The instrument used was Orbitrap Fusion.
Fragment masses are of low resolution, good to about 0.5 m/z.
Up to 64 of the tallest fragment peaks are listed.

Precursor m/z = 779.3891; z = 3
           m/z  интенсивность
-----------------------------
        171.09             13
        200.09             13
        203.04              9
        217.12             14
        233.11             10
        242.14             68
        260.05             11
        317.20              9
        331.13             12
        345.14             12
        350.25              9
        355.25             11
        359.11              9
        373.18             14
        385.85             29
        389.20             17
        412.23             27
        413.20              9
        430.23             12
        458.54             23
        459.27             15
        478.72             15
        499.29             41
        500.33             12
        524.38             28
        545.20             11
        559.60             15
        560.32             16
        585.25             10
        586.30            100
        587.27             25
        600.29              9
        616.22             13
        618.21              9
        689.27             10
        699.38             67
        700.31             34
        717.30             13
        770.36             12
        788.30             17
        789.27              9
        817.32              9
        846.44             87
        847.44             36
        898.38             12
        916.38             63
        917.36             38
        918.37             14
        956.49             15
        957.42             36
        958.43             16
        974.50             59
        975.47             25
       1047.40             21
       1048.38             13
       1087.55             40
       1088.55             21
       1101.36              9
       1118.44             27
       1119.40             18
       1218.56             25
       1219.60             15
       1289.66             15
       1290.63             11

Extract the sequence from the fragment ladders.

The precursor ion at m/z 779.3891 carries charge 3+, so its neutral mass is 2335.145 Da.

y series, read from the C-terminus, starting from water plus a proton (19.018):
y ion 242.14: +223.12 = an open gap
y ion 355.25: +113.11 = L/I
y ion 412.23: +56.98 = G
y ion 499.29: +87.06 = S
y ion 586.30: +87.01 = S
y ion 699.38: +113.08 = L/I
y ion 846.44: +147.06 = F
y ion 974.50: +128.06 = K/Q
y ion 1087.55: +113.05 = L/I
y ion 1218.56: +131.01 = M
y ion 1289.66: +71.10 = A
From the last y ion to the whole peptide (MH+): 1046.49 = an open gap

Take a proton (1.007) as the start and read the b series from the N-terminus:
b2 171.09: +170.08 = a gap, perhaps A + V, or G + L/I
b4 430.23: +259.14 = a gap, perhaps C(+57.02) + V, or K/Q + M
b5 545.20: +114.97 = D
b6 616.22: +71.02 = A
b7 717.30: +101.08 = T
b8 788.30: +71.00 = A
b9 916.38: +128.08 = K/Q
b10 1047.40: +131.02 = M
b11 1118.44: +71.04 = A

That gives (170.08 Da)(259.14 Da)DATA(K/Q)MAML(K/Q)FLSSGL(223.12 Da); these steps do not settle the rest. I and L are not distinguished.

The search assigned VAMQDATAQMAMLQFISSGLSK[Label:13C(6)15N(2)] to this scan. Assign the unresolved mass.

Gap 170.08 -> VA (170.106)
Gap 259.14 -> MQ (259.099)
Gap 223.12 -> SK[Label:13C(6)15N(2)] (223.141)
The whole peptide comes to 2335.147 Da, against 2335.145 measured.

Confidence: 99%
Labelled peaks: b2 at 171.09, y2 at 242.14, y3 at 355.25, y4 at 412.23, b4 at 430.23, y5 at 499.29, y5 isotope at 500.33, b5 at 545.20, y6 at 586.30, y6 isotope at 587.27, b6 at 616.22, a7 at 689.27, y7 at 699.38, y7 isotope at 700.31, b7 at 717.30, b8-18 at 770.36, b8 at 788.30, b8 isotope at 789.27, y8 at 846.44, y8 isotope at 847.44, b9-18 at 898.38, b9 at 916.38, b9 isotope at 917.36, y9-18 at 956.49, y9-17 at 957.42, y9-17 isotope at 958.43, y9 at 974.50, y9 isotope at 975.47, b10 at 1047.40, b10 isotope at 1048.38, y10 at 1087.55, y10 isotope at 1088.55, b11 at 1118.44, b11 isotope at 1119.40, y11 at 1218.56, y11 isotope at 1219.60, y12 at 1289.66, y12 isotope at 1290.63